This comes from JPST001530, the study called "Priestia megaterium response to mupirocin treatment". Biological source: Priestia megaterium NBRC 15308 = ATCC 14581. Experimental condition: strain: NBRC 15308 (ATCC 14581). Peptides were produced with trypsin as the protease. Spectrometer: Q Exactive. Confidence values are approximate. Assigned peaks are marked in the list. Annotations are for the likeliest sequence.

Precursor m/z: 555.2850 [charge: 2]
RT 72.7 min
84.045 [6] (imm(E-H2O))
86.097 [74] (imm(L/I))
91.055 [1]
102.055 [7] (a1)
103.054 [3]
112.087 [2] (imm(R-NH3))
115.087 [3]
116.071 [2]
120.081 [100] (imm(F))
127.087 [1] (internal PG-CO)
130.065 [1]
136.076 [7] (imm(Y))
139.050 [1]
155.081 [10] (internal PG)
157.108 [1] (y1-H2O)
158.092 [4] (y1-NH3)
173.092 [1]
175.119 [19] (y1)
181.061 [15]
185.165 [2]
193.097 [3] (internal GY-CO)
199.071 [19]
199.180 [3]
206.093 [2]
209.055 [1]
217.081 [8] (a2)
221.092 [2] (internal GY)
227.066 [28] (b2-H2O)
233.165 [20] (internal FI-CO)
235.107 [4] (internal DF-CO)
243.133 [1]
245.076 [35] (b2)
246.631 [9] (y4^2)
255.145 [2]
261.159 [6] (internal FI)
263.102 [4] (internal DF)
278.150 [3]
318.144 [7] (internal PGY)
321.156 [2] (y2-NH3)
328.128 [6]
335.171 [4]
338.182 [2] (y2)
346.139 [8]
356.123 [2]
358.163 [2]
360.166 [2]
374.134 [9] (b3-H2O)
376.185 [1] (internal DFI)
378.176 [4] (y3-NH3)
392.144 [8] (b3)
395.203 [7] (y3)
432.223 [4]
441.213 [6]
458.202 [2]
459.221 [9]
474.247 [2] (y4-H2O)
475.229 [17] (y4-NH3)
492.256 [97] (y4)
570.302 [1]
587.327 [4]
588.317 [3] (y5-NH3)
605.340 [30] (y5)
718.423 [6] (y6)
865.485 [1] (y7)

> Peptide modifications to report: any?
None.

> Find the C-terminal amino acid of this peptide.
R, that is, arginine.

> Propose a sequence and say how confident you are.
{"EDFILPGYR": "almost certain"}

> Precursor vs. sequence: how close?
Theoretical m/z = 555.2849, thus error = +0.1 ppm.

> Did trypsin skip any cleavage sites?
No site was missed.

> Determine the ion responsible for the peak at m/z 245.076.
The ion b2 accounts for m/z 245.076: the first 2 residues (ED), charge 1+.

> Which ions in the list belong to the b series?
b2 and b3.